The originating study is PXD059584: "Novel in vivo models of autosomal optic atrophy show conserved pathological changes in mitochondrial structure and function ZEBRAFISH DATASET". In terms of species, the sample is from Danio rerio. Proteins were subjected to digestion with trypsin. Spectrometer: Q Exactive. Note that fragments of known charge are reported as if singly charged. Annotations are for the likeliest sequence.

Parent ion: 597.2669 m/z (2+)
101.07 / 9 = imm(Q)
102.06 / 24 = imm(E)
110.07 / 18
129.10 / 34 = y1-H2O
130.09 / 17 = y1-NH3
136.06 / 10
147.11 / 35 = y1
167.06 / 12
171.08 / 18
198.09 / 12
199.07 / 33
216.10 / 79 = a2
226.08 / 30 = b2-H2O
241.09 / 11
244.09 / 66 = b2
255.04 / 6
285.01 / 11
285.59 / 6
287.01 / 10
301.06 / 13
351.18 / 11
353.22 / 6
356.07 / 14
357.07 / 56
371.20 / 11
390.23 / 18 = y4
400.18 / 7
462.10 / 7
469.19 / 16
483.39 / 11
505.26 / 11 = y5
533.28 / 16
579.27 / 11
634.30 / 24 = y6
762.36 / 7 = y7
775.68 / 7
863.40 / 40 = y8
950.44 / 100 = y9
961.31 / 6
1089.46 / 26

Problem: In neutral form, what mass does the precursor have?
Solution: (m/z − 1.00728) × 2 = 1192.519 Da.

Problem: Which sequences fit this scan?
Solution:
1. NESTQEDSGVK - 99%